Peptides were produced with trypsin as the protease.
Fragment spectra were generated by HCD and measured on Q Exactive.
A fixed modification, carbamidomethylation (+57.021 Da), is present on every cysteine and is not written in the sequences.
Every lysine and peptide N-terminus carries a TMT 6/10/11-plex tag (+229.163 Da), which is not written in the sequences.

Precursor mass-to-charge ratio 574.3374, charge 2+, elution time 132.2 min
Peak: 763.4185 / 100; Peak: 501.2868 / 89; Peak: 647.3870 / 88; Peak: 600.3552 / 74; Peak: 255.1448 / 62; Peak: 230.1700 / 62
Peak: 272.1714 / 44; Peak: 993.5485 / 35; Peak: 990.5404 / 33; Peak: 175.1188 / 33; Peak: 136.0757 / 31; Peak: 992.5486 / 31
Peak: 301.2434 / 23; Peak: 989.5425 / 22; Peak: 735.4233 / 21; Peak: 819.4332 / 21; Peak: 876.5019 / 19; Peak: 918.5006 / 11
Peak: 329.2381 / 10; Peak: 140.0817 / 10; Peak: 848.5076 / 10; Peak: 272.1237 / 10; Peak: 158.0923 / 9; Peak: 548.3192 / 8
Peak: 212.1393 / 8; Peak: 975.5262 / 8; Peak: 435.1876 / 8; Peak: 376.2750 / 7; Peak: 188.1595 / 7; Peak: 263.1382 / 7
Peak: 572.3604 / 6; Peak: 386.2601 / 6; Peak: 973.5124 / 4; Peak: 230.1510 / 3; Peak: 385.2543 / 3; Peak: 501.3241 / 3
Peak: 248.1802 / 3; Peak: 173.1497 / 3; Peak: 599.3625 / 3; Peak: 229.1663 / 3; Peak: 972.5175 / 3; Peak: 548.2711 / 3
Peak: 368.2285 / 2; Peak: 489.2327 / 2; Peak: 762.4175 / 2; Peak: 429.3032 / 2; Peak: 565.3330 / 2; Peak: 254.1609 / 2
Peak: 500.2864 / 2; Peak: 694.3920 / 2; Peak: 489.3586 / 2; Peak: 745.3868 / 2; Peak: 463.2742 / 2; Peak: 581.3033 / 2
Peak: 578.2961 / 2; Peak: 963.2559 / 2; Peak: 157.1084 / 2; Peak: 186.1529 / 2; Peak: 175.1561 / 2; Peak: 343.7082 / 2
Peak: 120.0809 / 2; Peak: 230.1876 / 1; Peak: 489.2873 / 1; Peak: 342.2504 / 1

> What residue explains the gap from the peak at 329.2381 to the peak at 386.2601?
The residue mass of glycine (G) is 57.0215, which matches the gap of 57.0220.

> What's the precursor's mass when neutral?
Taking the proton mass 1.00728 off the m/z and then multiplying by 2 gives 1146.660 Da.

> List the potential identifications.
- VGDVYIPR	confident, 99%

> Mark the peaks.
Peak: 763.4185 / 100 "b5"; Peak: 501.2868 / 89 "b3"; Peak: 647.3870 / 88 "y5"; Peak: 600.3552 / 74 "b4"; Peak: 255.1448 / 62 "y2-NH3"; Peak: 230.1700 / 62 "tag ion"
Peak: 272.1714 / 44 "y2"; Peak: 993.5485 / 35 "unassigned"; Peak: 990.5404 / 33 "unassigned"; Peak: 175.1188 / 33 "y1"; Peak: 136.0757 / 31 "immonium Y"; Peak: 992.5486 / 31 "unassigned"
Peak: 301.2434 / 23 "a1"; Peak: 989.5425 / 22 "unassigned"; Peak: 735.4233 / 21 "a5"; Peak: 819.4332 / 21 "y7"; Peak: 876.5019 / 19 "b6"; Peak: 918.5006 / 11 "unassigned"
Peak: 329.2381 / 10 "b1"; Peak: 140.0817 / 10 "unassigned"; Peak: 848.5076 / 10 "a6"; Peak: 272.1237 / 10 "int GDV"; Peak: 158.0923 / 9 "y1-NH3"; Peak: 548.3192 / 8 "y4"
Peak: 212.1393 / 8 "unassigned"; Peak: 975.5262 / 8 "unassigned"; Peak: 435.1876 / 8 "int GDVY"; Peak: 376.2750 / 7 "unassigned"; Peak: 188.1595 / 7 "unassigned"; Peak: 263.1382 / 7 "int VY"
Peak: 572.3604 / 6 "a4"; Peak: 386.2601 / 6 "b2"; Peak: 973.5124 / 4 "unassigned"; Peak: 230.1510 / 3 "unassigned"; Peak: 385.2543 / 3 "y3"; Peak: 501.3241 / 3 "unassigned"
Peak: 248.1802 / 3 "unassigned"; Peak: 173.1497 / 3 "unassigned"; Peak: 599.3625 / 3 "unassigned"; Peak: 229.1663 / 3 "unassigned"; Peak: 972.5175 / 3 "unassigned"; Peak: 548.2711 / 3 "unassigned"
Peak: 368.2285 / 2 "y3-NH3"; Peak: 489.2327 / 2 "unassigned"; Peak: 762.4175 / 2 "y6"; Peak: 429.3032 / 2 "unassigned"; Peak: 565.3330 / 2 "p-H2O++"; Peak: 254.1609 / 2 "y2-H2O"
Peak: 500.2864 / 2 "unassigned"; Peak: 694.3920 / 2 "unassigned"; Peak: 489.3586 / 2 "unassigned"; Peak: 745.3868 / 2 "y6-NH3"; Peak: 463.2742 / 2 "unassigned"; Peak: 581.3033 / 2 "unassigned"
Peak: 578.2961 / 2 "unassigned"; Peak: 963.2559 / 2 "unassigned"; Peak: 157.1084 / 2 "y1-H2O"; Peak: 186.1529 / 2 "unassigned"; Peak: 175.1561 / 2 "unassigned"; Peak: 343.7082 / 2 "unassigned"
Peak: 120.0809 / 2 "unassigned"; Peak: 230.1876 / 1 "unassigned"; Peak: 489.2873 / 1 "unassigned"; Peak: 342.2504 / 1 "unassigned"

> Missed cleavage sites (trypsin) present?
None present.